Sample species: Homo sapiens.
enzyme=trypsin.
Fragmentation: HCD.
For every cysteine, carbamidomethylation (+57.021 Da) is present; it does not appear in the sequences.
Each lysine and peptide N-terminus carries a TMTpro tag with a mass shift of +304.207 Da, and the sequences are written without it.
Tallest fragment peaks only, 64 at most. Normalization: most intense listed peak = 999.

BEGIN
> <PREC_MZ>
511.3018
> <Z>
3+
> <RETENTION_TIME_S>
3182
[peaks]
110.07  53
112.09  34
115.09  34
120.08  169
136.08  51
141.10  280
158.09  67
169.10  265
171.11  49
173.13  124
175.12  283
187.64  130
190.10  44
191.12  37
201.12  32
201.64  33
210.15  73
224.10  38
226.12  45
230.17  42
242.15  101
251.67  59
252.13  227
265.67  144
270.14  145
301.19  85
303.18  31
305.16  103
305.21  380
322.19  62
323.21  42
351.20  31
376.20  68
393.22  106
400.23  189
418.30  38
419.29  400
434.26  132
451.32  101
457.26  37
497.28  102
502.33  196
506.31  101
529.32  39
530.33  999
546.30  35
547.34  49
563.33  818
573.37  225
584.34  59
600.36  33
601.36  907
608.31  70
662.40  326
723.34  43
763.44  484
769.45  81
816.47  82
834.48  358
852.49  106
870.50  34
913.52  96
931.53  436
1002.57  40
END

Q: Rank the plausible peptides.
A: PQAPATVGLAFR
Confidence: confident, 99%

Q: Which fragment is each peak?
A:
112.09  imm(R-NH3)
120.08  imm(F)
141.10  AP-CO internal
158.09  y1-NH3
169.10  AP internal
171.11  GL internal
173.13  TV-CO internal
175.12  y1
201.12  TV internal
242.15  GLA internal
252.13  PAT-H2O internal
270.14  PAT internal
305.16  y2-NH3
305.21  cleaved tag
322.19  y2
376.20  y3-NH3
393.22  y3
457.26  y9-H2O^2+
502.33  a2
506.31  y4
530.33  b2
546.30  y5-NH3
563.33  y5
573.37  a3
584.34  b3-NH3
601.36  b3
662.40  y6
763.44  y7
769.45  b5
816.47  y8-H2O
834.48  y8
852.49  b6-H2O
870.50  b6
913.52  y9-H2O
931.53  y9
1002.57  y10